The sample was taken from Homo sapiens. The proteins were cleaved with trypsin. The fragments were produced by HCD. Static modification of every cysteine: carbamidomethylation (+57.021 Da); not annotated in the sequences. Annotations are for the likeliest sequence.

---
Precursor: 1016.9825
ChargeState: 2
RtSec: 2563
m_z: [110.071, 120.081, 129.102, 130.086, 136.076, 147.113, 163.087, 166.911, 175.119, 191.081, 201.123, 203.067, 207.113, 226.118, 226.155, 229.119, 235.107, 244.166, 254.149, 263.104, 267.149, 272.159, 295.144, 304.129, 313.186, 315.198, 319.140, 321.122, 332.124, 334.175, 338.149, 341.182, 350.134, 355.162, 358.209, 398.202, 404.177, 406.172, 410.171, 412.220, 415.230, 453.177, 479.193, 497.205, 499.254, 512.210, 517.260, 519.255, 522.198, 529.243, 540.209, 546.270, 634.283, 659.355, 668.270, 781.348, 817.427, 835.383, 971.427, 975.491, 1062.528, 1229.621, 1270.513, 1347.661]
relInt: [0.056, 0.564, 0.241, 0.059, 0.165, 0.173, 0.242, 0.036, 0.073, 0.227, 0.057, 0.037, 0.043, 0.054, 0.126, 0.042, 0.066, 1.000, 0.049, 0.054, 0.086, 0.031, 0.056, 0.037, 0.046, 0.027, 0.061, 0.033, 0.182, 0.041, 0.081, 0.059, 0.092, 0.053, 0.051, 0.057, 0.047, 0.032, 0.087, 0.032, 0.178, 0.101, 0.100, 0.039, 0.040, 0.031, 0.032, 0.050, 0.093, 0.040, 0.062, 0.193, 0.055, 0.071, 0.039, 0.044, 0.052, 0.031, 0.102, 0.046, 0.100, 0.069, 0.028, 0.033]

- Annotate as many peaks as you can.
  y1 +K at 147.113, y2 +P at 244.166, y3 +N at 358.209, y4 +G at 415.230, y5 +M at 546.270, y6 +I at 659.355, y8 +SA at 817.427, y10 +SA at 975.491, y11 +S at 1062.528, b1 +[+43.0058]-F at 191.081, b2 +F at 338.149, b3 +D at 453.177, b4 +S at 540.209, b8 at 971.427, y1-H2O at 129.102, y1-NH3 at 130.086, y2-H2O at 226.155, y3-NH3 at 341.182, y4-NH3 at 398.202, y5-NH3 at 529.243, b4-H2O at 522.198, a1 at 163.087, a4 at 512.210, internal-LS at 201.123, internal-DS at 203.067, internal-SF-CO at 207.113, internal-SF at 235.107, internal-SAI-H2O at 254.149, internal-FD at 263.104, internal-SAI at 272.159, internal-FGN at 319.140, internal-FDS-H2O at 332.124, internal-FDS at 350.134, internal-SFGN at 406.172, internal-FDSF at 497.205, F immonium at 120.081

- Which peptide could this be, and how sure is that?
  [+43.0058]-FFDSFGNLSSASAIMGNPK
Probability correct: 0.99
Lower-ranked matches: n/a

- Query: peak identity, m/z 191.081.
  Peak m/z 191.081 -> b1: the first residue (F), charge 1+.

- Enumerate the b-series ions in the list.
  b1, b2, b3, b4 and b8.